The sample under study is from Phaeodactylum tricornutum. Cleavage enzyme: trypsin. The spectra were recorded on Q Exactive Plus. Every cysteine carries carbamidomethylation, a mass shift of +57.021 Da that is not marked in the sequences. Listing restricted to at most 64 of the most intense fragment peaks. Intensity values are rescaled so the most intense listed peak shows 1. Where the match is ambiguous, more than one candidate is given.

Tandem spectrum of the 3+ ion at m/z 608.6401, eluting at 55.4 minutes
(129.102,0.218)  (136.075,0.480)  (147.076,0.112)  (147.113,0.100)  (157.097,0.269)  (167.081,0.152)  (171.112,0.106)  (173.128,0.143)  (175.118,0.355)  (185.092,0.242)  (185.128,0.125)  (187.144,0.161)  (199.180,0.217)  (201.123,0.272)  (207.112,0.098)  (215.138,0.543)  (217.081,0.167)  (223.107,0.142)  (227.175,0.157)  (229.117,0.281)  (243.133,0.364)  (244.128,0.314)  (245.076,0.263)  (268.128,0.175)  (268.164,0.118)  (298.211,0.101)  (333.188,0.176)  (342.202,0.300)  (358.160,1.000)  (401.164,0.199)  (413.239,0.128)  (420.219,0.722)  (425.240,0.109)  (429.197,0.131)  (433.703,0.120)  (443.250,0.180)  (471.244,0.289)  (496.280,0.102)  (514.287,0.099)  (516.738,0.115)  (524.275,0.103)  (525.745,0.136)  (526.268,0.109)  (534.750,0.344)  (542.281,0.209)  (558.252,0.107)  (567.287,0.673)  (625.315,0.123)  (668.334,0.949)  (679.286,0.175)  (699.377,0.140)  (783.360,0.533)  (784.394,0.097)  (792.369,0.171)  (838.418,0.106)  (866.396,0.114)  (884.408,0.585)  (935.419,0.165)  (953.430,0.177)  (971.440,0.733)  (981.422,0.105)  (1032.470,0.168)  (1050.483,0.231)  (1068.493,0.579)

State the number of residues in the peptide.
The peptide has 17 residues.

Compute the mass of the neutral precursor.
Mass (neutral) 1822.898 Da, computed as (m/z − 1.00728) × 3.

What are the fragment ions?
175.12 y1 +R, 333.19 y3 +SA, 420.22 y4 +S, 567.29 y5 +F, 668.33 y6 +T, 783.36 y7 +D, 884.41 y8 +T, 971.44 y9 +S, 1068.49 y10 +P, 534.75 y10++, 243.13 b2 +IE, 358.16 b3 +D, 471.24 b4 +L, 866.40 y8-H2O, 433.70 y8-H2O++, 953.43 y9-H2O, 1050.48 y10-H2O, 525.75 y10-H2O++, 215.14 a2, 443.25 a4, 157.10 int PS-CO, 167.08 int PS-H2O, 185.09 int PS, 185.13 int LA, 199.18 int LL-CO, 201.12 int DL-CO, 217.08 int TD, 227.18 int LL, 229.12 int DL, 245.08 int ED, 298.21 int LLA, 342.20 int DLL, 401.16 int PSTD, 413.24 int DLLA

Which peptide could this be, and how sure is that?
IEDLLATPSTDTFSSAR [98%]

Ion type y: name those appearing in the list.
y1, y3, y4, y5, y6, y7, y8, y9 and y10.

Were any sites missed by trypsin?
Zero missed sites.